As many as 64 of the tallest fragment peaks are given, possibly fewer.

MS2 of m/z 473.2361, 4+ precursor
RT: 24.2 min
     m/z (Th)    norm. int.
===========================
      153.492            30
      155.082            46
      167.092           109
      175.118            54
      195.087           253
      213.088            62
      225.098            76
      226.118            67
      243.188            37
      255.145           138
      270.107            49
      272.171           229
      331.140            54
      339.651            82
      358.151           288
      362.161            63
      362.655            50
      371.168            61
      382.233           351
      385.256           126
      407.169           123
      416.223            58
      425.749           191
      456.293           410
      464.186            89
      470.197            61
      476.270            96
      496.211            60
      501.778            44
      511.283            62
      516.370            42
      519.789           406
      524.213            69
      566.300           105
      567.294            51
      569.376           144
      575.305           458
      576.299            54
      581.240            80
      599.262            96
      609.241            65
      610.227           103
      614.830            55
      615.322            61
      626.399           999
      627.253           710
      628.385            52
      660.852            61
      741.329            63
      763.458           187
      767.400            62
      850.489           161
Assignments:
- y1 +R, 175.118
- y2 +P, 272.171
- y3 +L, 385.256
- y4 +A, 456.293
- y5 +I, 569.376
- y6 +G, 626.399
- y7 +H, 763.458
- y7++, 382.233
- y8 +S, 850.489
- y8++, 425.749
- y9++ +T, 476.270
- y10++ +S, 519.789
- y13++ +GPQ, 660.852
- b3 +YGH, 358.151
- b6 +PDG, 627.253
- b7++ +P, 362.655
- b9++ +QS, 470.197
- y2-NH3, 255.145
- y11-NH3++, 575.305
- b6-H2O, 609.241
- int. GP, 155.082
- int. GH-CO, 167.092
- int. GH, 195.087
- int. PD, 213.088
- int. SH, 225.098
- int. PQ, 226.118
- int. PDG, 270.107
- int. GHPD, 407.169
What it could be:
1. YGHPDGPQSTSHGIALPR - 0.99
Modifications: none
Error: -1.4 ppm
Share of listed intensity explained: 80%
Bond coverage: 14 of 17
From protein: Protein translocation protein SEC63 (SEC63, P14906)
Protein positions: 195-212
Protein's organism: Saccharomyces cerevisiae
Measured neutral mass: 1888.915 Da
Order not fixed by the main ion series: Y1-H3, P4-D5

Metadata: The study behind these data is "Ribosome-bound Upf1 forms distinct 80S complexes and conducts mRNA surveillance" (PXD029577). Sample source (organism): Saccharomyces cerevisiae. Experimental condition: method: Orbitrap Fusion Lumos, C-terminal FLAG tag dataset. Digestion: trypsin.